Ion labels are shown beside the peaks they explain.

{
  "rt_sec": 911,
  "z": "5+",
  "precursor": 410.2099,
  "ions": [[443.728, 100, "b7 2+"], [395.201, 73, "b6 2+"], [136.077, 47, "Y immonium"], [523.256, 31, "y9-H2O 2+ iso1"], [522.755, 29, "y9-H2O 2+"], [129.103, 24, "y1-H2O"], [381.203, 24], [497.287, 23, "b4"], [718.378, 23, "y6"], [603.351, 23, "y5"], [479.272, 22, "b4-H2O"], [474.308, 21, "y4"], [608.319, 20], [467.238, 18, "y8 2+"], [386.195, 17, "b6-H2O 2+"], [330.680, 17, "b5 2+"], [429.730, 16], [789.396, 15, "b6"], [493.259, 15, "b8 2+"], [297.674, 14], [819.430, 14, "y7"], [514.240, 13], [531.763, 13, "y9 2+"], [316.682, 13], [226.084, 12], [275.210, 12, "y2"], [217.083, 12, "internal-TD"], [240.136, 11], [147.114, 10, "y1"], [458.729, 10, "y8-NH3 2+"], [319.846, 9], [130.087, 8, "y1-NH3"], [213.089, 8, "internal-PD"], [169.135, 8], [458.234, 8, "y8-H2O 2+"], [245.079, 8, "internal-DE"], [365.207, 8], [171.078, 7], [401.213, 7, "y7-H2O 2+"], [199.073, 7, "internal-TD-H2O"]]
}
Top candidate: RKPDYEPVENTDEAQKK
Certainty: confident, 99%
Modified residues: none | Molecular formula: C87H139N25O32 | Monoisotopic mass: 2046.0018 Da | Protein match: ADP-ribosylation factor GTPase-activating protein 3 (ARFGAP3, Q9NP61) | Species: Homo sapiens | Neutral mass: 2046.013 Da | Order not shown by the fragments: R1-D4, A14-Q15

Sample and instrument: Species sampled: Homo sapiens. Protease: trypsin. Fragmentation used: HCD.